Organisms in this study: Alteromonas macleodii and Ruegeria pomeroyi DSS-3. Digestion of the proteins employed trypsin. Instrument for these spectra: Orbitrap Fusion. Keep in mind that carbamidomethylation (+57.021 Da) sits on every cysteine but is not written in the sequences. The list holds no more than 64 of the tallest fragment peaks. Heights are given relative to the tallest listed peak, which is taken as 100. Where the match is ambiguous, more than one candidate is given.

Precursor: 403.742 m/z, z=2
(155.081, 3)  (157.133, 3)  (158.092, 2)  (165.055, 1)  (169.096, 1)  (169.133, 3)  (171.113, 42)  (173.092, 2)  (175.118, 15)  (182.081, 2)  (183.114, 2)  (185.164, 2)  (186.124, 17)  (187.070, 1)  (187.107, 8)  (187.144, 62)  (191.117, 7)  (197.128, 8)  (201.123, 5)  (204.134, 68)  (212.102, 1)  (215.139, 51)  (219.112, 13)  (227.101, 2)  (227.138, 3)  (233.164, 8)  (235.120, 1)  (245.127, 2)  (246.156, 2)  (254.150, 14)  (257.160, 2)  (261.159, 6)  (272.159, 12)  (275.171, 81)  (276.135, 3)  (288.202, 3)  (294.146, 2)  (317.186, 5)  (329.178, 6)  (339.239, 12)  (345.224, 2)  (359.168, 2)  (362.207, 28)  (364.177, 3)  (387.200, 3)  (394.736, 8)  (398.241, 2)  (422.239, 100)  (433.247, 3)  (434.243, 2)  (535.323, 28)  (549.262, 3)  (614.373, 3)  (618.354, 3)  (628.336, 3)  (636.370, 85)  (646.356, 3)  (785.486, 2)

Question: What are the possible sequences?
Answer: GITLFAGK (confidence 99%)

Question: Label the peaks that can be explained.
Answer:
171.113: b2
186.124: y2-H2O
187.107: y2-NH3
187.144: int IT-CO
191.117: int FA-CO
197.128: int IT-H2O
204.134: y2
215.139: int IT
219.112: int FA
233.164: int LF-CO
254.150: b3-H2O
257.160: y3-H2O
261.159: int LF
272.159: b3
275.171: y3
276.135: int FAG
362.207: int TLF
394.736: p-H2O++
422.239: y4
433.247: int TLFA
535.323: y5
618.354: y6-H2O
636.370: y6

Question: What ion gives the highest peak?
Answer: The signal at m/z 422.239 corresponds to y4, namely the last 4 residues (FAGK), charge 1+.

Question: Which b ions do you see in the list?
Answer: b2 and b3.